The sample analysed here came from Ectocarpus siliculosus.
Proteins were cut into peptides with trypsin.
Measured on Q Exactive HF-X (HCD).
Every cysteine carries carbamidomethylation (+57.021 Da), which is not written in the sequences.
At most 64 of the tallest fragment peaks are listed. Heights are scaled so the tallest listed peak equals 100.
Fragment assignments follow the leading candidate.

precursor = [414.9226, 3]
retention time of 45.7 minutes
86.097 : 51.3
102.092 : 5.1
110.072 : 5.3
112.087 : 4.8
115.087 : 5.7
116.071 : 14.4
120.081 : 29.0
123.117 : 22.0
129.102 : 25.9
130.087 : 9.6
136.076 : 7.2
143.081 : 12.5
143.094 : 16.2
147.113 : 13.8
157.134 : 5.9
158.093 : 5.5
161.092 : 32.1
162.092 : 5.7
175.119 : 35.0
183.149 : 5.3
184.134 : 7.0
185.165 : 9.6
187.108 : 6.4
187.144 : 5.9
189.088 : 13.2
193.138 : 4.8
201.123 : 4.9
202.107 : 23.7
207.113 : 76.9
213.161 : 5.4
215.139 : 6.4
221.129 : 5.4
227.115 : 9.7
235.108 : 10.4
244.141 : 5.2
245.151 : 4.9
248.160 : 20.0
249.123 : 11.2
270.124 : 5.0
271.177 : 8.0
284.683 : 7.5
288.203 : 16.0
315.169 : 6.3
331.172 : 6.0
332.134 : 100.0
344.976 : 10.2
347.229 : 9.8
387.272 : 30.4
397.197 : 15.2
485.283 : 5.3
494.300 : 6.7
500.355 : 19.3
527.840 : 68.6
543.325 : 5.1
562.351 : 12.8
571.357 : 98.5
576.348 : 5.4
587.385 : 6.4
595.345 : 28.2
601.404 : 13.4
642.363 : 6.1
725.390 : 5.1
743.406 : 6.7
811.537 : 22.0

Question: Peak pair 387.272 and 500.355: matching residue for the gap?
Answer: For a gap of 113.083, the match is leucine or isoleucine (L/I), with residue mass 113.084.

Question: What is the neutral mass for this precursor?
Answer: 1241.746 Da, the result of (m/z minus 1.00728) times 3.

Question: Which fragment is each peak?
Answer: {"175.119": "y1 +R", "288.203": "y2 +L", "387.272": "y3 +V", "500.355": "y4 +L", "601.404": "y5 +T", "811.537": "y7 +PL", "527.840": "y9++ +SR", "571.357": "y10++ +S", "189.088": "b2 +TS", "642.363": "b6", "743.406": "b7 +T", "158.093": "y1-NH3", "271.177": "y2-NH3", "562.351": "y10-H2O++", "725.390": "b7-H2O", "161.092": "a2", "185.165": "int(LV-CO)", "187.144": "int(LT-CO)", "213.161": "int(LV)", "215.139": "int(LT)", "244.141": "int(SR)", "331.172": "int(SSR)", "86.097": "Imm-L/I", "112.087": "Imm-R-NH3"}

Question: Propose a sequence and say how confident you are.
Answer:
1. TSSRPLTLVLR	99%